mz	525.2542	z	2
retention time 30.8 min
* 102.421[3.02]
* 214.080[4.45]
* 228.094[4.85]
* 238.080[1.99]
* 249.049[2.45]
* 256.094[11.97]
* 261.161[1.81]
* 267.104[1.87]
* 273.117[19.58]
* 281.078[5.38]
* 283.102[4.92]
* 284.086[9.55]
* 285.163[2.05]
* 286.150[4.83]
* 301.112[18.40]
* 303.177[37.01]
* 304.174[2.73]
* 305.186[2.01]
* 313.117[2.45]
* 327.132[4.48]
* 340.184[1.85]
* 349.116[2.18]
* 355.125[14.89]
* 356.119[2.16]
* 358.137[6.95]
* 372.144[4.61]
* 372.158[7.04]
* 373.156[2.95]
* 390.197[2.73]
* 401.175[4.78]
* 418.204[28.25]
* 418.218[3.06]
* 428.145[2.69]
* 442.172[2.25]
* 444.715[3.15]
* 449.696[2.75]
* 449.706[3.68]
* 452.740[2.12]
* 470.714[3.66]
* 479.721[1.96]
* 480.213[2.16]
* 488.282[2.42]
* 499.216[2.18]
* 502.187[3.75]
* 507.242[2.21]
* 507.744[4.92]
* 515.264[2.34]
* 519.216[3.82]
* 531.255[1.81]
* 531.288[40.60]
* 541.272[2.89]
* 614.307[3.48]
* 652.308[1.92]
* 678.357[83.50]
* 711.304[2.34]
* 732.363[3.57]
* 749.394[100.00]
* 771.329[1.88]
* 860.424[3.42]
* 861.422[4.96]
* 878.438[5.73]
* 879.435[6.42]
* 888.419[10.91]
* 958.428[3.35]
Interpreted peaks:
| m/z | ion |
|---|---|
| 303.177 | y2 +QR |
| 418.204 | y3 +D |
| 531.288 | y4 +L |
| 678.357 | y5 +F |
| 749.394 | y6 +A |
| 878.438 | y7 +E |
| 301.112 | b2 +[Carbamidomethyl]-NE |
| 519.216 | b4 +AF |
| 286.150 | y2-NH3 |
| 401.175 | y3-NH3 |
| 732.363 | y6-NH3 |
| 860.424 | y7-H2O |
| 283.102 | b2-H2O |
| 284.086 | b2-NH3 |
| 355.125 | b3-NH3 |
| 502.187 | b4-NH3 |
| 273.117 | a2 |
| 261.161 | FL internal |
| 879.435 | y7 iso1 |
Peptide matches:
* [Carbamidomethyl]-NEAFLDQR 0.80
* anything else 0.20

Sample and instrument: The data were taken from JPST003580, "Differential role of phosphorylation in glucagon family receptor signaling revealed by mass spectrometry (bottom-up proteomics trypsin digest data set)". The sample derives from Homo sapiens. Sample conditions: strain: FreeStyle 293-F; material: cells; treatment: vehicle (DMSO); time: 10 min. The digesting enzyme was trypsin.